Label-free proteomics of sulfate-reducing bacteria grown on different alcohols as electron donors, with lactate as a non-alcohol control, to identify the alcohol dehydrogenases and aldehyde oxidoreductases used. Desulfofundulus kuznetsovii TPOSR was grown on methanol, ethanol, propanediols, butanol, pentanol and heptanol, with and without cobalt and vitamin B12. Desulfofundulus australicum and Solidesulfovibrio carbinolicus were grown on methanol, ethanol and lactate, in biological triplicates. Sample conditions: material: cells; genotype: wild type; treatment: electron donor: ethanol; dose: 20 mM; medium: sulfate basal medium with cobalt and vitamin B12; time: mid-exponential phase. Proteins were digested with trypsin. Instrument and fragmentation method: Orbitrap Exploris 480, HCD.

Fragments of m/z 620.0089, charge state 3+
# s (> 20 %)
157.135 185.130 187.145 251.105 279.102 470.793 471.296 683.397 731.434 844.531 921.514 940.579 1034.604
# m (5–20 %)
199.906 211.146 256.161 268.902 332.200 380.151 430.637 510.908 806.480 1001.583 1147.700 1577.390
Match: DYTLFALIDGVVKFEK
Confidence: 0.90
Mass error: +6.7 ppm
Share of listed intensity explained: 39%
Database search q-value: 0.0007
Protein: Large ribosomal subunit protein bL27 (rpmA, A0A4P6HGY1)
Residues: 56-71
Order taken from the database: D1-Y2, F5-A6, G10-K16
Ions assigned: 251.11 [a2], 279.10 [b2], 332.20 [int LFA], 380.15 [b3], 683.40 [y12(2+)], 731.43 [y13-NH3(2+)], 806.48 [y7], 921.51 [y8], 1034.60 [y9], 1147.70 [y10]